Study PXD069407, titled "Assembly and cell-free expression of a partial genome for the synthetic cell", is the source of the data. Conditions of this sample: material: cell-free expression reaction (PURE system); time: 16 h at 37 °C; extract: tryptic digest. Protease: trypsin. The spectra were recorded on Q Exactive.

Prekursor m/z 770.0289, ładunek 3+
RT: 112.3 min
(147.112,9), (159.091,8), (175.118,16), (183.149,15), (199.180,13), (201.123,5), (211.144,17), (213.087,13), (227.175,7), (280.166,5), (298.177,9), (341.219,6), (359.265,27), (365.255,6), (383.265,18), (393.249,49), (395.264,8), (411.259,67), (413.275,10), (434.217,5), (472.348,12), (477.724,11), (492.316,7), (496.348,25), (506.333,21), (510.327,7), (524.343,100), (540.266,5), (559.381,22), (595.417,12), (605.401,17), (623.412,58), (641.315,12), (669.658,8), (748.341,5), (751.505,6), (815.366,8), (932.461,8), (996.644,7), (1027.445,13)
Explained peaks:
  175.118 y1
  1027.445 b8
  641.315 y11^2
  669.658 y17^3
  815.366 b6
  159.091 imm W
  932.461 y8
  748.341 y6
  434.217 y3
Top candidate: WDRDELPDVIDALANEMQR, carrying a sodium ion in place of a proton (+21.982 Da) at an undetermined site - 40% or something unlisted - 60%